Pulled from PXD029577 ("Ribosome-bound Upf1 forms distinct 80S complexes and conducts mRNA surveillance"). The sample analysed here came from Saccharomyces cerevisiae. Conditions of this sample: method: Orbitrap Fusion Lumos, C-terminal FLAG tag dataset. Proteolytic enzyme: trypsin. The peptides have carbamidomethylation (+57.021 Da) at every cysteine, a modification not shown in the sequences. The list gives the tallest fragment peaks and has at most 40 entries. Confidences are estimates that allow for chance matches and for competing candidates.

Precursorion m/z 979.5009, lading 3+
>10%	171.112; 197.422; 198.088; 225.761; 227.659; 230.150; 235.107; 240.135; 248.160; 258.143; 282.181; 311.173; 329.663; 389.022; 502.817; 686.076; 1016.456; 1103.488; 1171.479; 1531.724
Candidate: LGSASFTAINTLTKPALFSFYDDDITK - possible, 60% or something unlisted - possible, 40%
Precursor neutral mass: 2935.481 Da
Ions assigned: b2 171.112; a3 230.150; int SF 235.107; b3-18 240.135; y2 248.160; b3 258.143; int PAL 282.181; b4-18 311.173; y8 1016.456; y9 1103.488; y13 1531.724